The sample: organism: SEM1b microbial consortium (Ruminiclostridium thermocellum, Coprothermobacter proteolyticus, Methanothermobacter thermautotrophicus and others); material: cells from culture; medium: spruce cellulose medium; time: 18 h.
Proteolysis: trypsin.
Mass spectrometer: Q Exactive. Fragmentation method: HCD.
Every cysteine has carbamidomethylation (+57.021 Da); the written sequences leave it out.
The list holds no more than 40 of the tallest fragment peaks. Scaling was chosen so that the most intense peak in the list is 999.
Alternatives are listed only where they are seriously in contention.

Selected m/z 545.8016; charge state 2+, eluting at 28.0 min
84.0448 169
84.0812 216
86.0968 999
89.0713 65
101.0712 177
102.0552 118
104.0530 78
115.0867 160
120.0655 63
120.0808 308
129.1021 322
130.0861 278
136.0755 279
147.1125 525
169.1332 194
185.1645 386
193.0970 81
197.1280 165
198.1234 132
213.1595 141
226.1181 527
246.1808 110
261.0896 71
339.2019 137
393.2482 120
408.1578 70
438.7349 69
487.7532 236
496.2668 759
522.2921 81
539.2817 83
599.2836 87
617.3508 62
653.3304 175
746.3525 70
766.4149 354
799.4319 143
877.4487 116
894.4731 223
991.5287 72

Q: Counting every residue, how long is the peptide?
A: Residue count: 9.

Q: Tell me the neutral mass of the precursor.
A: Applying (m/z − 1.00728) × 2 yields 1089.589 Da.

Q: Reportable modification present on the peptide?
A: No, none to report.

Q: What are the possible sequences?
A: VPQLMEFVK
ID confidence: 99%

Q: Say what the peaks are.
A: imm(E-H2O) = 84.0448, imm(K-NH3) = 84.0812, imm(L/I) = 86.0968, imm(Q) = 101.0712, imm(E) = 102.0552, imm(M) = 104.0530, imm(F) = 120.0808, y1-H2O = 129.1021, y1-NH3 = 130.0861, y1 = 147.1125, a2 = 169.1332, b2 = 197.1280, int(PQ-CO) = 198.1234, int(PQ) = 226.1181, y2 = 246.1808, int(ME) = 261.0896, int(PQL) = 339.2019, y3 = 393.2482, int(MEF) = 408.1578, y7-H2O²⁺ = 438.7349, y8-NH3²⁺ = 487.7532, y8²⁺ = 496.2668, y4 = 522.2921, int(PQLME) = 599.2836, y5 = 653.3304, int(PQLMEF) = 746.3525, y6 = 766.4149, y7-NH3 = 877.4487, y7 = 894.4731, y8 = 991.5287

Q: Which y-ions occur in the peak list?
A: y1, y2, y3, y4, y5, y6, y7 and y8.

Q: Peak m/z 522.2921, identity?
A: Peak m/z 522.2921 -> y4: the last 4 residues (EFVK), charge 1+.

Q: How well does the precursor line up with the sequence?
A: By calculation the m/z is 545.8019, which means an error of -0.6 ppm.